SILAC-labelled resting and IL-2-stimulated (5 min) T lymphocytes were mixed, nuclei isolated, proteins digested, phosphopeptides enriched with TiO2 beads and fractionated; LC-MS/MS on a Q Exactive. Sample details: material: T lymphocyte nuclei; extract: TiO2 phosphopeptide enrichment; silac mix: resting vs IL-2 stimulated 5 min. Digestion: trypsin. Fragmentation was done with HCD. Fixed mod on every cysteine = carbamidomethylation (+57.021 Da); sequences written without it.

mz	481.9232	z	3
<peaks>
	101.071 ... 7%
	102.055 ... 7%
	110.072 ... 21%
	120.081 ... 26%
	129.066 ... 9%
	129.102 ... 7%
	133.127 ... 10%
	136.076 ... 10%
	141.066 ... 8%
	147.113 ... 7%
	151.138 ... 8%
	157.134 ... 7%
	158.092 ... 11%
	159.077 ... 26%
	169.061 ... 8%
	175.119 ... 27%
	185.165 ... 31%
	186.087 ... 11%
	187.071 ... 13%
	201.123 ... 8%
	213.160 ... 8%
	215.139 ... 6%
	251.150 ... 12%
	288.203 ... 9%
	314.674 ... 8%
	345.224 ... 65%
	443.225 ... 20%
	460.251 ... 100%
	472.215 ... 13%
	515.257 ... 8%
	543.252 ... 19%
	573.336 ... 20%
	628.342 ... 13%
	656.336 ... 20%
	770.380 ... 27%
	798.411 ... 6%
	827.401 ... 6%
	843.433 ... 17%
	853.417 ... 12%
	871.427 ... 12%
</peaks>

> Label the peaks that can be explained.
175.119	y1+
288.203	y2+
345.224	y3+
460.251	y4+
573.336	y5+
187.071	b2+
472.215	b4+
543.252	b5+
656.336	b6+
770.380	b7+
871.427	b8+
158.092	y1-NH3+
443.225	y4-NH3+
169.061	b2-H2O+
853.417	b8-H2O+
159.077	a2+
515.257	a5+
628.342	a6+
843.433	a8+
215.139	int TL
102.055	imm. E

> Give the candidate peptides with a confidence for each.
DAERAINTLN(deam)GLR (99%)